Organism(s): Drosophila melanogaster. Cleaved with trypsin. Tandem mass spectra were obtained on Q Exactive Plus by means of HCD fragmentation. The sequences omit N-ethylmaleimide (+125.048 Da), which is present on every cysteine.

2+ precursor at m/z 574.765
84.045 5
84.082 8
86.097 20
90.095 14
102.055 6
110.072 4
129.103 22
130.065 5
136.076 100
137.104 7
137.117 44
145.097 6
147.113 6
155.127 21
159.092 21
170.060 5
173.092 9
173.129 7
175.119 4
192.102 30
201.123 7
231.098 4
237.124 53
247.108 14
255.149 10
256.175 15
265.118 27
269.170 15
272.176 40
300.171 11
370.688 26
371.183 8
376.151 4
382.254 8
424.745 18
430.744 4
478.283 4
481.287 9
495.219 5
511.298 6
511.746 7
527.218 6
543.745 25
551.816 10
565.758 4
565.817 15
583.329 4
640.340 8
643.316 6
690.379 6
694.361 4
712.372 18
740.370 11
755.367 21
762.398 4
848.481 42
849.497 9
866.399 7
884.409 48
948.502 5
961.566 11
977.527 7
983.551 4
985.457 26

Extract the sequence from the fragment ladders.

The precursor ion (m/z 574.765, charge 2+) has a neutral mass of 1147.515 Da.

The y ladder begins at 19.018 (water plus a proton) and is read from the C-terminus:
y1 155.127: +136.109 = K(+8.01)
y2 269.170: +114.043 = N
y3 382.254: +113.084 = L/I
y4 511.298: +129.044 = E
y5 640.340: +129.042 = E
y6 755.367: +115.027 = D
y7 884.409: +129.042 = E
y8 985.457: +101.048 = T
Delta mass, final y ion to intact peptide (MH+): 163.07 = Y

The peptide matched here is YTEDEELNK(+8); its mass is calculated as 1147.512 Da. Note that the steps do not separate L from I.

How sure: very high, 99%
Fragment assignments: 136.076 is imm. Y | 237.124 is a2 | 884.409 is y7 | 137.117 is y1-H2O | 265.118 is b2 | 985.457 is y8 | 155.127 is y1 | 755.367 is y6 | 86.097 is imm. L/I | 269.170 is y2 | 247.108 is b2-H2O | 382.254 is y3 | 640.340 is y5 | 866.399 is y7-H2O | 511.298 is y4 | 102.055 is imm. E | 84.045 is imm. E-H2O | 376.151 is b3-H2O | 231.098 is int TE | 565.758 is p-H2O²⁺